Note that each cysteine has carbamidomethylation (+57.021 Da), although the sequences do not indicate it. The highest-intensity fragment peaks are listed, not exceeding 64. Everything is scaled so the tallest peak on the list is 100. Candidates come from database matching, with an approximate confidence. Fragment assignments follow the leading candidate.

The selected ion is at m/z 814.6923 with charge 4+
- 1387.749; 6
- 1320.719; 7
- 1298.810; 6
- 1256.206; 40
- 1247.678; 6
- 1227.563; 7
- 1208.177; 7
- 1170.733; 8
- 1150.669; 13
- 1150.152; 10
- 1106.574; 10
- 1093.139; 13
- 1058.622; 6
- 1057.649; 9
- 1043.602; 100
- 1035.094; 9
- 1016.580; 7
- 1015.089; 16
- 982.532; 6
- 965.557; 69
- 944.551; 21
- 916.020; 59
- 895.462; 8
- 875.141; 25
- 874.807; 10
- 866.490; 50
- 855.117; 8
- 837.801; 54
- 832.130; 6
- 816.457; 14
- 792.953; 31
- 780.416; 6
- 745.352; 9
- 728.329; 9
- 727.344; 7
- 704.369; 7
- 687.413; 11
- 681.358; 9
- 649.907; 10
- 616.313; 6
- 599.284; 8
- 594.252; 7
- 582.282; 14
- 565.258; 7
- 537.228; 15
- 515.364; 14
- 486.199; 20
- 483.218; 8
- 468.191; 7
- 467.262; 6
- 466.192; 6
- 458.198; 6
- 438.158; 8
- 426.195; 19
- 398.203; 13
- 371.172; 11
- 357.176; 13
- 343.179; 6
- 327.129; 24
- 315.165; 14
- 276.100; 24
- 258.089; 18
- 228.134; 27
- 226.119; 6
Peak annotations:
| m/z | ion |
|---|---|
| 515.364 | y4 |
| 687.413 | y6 +GD |
| 816.457 | y7 +E |
| 944.551 | y8 +K |
| 1298.810 | y11 +KLI |
| 649.907 | y11++ |
| 792.953 | y14++ +GND |
| 866.490 | y15++ +F |
| 916.020 | y16++ +V |
| 965.557 | y17++ +V |
| 1015.089 | y18++ +V |
| 1043.602 | y19++ +G |
| 1093.139 | y20++ +V |
| 1150.152 | y21++ +N |
| 1256.206 | y23++ +PD |
| 837.801 | y23+++ |
| 1320.719 | y24++ +E |
| 276.100 | b3 +GMS |
| 616.313 | b6 +LNL |
| 745.352 | b7 +E |
| 1227.563 | b12 |
| 1035.094 | y19-NH3++ |
| 1247.678 | y23-NH3++ |
| 258.089 | b3-H2O |
| 371.172 | b4-H2O |
| 486.199 | b5-NH3 |
| 599.284 | b6-NH3 |
| 727.344 | b7-H2O |
| 728.329 | b7-NH3 |
| 228.134 | internal-LN |
| 315.165 | internal-SLN |
| 327.129 | internal-PDN |
| 357.176 | internal-NLE |
| 426.195 | internal-PDNV |
| 483.218 | internal-PDNVG |
| 582.282 | internal-PDNVGV |
Top hit: GMSLNLEPDNVGVVVFGNDKLIKEGDIVKR (0.99)
Mods: none
Formula: C143H239N39O45S
Monoisotopic mass: 3254.7333 Da
From protein: ATP synthase F(1) complex subunit alpha, mitochondrial (ATP5F1A, P25705)
Protein positions: 104-133
Organism: Homo sapiens
Stretches of unproven order: G1-S3, L4-L6, P8-D9, G17-D19, K20-I22, G25-D26, I27-R30

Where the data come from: Species in the dataset: Homo sapiens and Mus musculus. The protein sample was treated with trypsin for digestion. Analysis was carried out on Q Exactive.